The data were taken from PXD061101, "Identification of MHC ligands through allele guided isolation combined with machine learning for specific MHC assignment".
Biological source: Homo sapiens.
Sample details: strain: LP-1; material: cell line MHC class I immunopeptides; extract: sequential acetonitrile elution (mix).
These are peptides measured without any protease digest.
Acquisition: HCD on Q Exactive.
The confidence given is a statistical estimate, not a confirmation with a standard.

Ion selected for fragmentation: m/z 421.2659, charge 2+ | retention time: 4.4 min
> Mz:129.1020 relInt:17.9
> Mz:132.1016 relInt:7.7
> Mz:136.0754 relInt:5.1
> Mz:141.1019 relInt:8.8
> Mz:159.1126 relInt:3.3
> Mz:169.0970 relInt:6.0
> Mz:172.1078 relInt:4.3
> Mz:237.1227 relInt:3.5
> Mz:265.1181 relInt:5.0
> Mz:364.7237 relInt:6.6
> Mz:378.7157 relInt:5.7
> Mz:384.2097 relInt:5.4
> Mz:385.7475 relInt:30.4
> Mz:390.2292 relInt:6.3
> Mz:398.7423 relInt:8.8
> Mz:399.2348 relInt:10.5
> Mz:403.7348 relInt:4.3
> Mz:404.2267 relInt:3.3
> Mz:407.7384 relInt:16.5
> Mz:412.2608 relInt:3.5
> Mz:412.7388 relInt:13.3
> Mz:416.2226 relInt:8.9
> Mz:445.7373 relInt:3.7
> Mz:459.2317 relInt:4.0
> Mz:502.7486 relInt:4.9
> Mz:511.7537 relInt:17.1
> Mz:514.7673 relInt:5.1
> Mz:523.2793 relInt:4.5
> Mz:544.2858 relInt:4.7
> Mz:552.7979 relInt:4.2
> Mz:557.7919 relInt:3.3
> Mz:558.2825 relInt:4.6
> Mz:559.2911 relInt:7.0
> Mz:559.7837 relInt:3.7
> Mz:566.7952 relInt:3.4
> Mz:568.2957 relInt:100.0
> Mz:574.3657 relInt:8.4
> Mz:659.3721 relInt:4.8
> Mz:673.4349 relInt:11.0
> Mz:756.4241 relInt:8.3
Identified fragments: y1 = 132.1016, y5 = 574.3657, y6 = 673.4349, y7^2 = 385.7475, b2 = 169.0970, a2 = 141.1019, precursor-18^2 = 412.2608
Peptide call: APVKRASL - 0.98
Modifications: none; Intensity explained: 20%; Backbone bonds with an ion: 4 of 7; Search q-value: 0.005; Species: Homo sapiens; Observed mass: 840.517 Da